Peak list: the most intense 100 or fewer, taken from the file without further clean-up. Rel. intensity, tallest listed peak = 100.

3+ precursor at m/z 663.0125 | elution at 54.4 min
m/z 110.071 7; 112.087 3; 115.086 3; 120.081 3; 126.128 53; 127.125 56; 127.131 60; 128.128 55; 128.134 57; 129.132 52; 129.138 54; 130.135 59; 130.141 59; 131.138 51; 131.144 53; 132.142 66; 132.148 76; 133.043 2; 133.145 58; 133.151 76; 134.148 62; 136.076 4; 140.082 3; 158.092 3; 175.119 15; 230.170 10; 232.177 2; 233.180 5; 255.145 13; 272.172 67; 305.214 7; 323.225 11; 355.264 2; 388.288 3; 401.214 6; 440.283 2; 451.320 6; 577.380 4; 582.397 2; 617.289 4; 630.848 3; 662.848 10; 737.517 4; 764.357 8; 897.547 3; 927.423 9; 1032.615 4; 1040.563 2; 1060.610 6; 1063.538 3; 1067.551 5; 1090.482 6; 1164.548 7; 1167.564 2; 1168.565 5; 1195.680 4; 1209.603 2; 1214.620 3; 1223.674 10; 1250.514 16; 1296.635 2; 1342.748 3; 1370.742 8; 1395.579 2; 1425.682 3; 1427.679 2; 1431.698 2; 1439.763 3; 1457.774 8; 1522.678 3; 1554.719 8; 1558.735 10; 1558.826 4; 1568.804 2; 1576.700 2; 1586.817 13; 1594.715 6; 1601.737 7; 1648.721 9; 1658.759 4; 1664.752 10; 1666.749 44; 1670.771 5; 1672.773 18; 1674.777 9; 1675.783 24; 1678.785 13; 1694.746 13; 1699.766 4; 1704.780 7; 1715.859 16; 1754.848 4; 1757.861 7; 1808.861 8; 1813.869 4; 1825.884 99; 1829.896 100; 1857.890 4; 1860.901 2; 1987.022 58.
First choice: [TMTpro]-K[TMTpro]C[Carbamidomethyl]YYFSEEPR
Confidence: high
Not ruled out: n/a
Mods: a TMTpro tag on the N-terminus, a TMTpro tag on K1 and carbamidomethylation on C2; Formula: C78[13C]14H137N17[15N]4O25S; Calculated monoisotopic mass: 1986.0166 Da; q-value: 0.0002; Organism: Rattus norvegicus; Observed mass: 1986.016 Da; Order not fixed by the main ion series: none
Annotated peaks: 112.087 -> immonium R-NH3, 120.081 -> immonium F, 126.128 -> tag reporter, 127.125 -> tag reporter, 127.131 -> tag reporter, 128.128 -> tag reporter, 128.134 -> tag reporter, 129.132 -> tag reporter, 129.138 -> tag reporter, 130.135 -> tag reporter, 130.141 -> tag reporter, 131.138 -> tag reporter, 131.144 -> tag reporter, 132.142 -> tag reporter, 132.148 -> tag reporter, 133.043 -> immonium C(cam), 133.145 -> tag reporter, 133.151 -> tag reporter, 134.148 -> tag reporter, 136.076 -> immonium Y, 158.092 -> y1-NH3, 175.119 -> y1, 255.145 -> y2-NH3, 272.172 -> y2, 305.214 -> cleaved tag, 401.214 -> y3, 617.289 -> y5, 737.517 -> b1, 764.357 -> y6, 897.547 -> b2, 927.423 -> y7, 1032.615 -> a3, 1060.610 -> b3, 1090.482 -> y8, 1195.680 -> a4, 1223.674 -> b4, 1250.514 -> y9, 1342.748 -> a5, 1370.742 -> b5, 1439.763 -> b6-H2O, 1457.774 -> b6, 1558.826 -> a7, 1568.804 -> b7-H2O, 1586.817 -> b7, 1715.859 -> b8, 1987.022 -> prec

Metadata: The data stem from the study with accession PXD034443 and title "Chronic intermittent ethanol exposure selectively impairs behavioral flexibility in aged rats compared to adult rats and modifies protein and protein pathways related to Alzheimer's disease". The biological material was derived from Rattus norvegicus. Proteins were subjected to digestion with trypsin. The instrument was Q Exactive HF.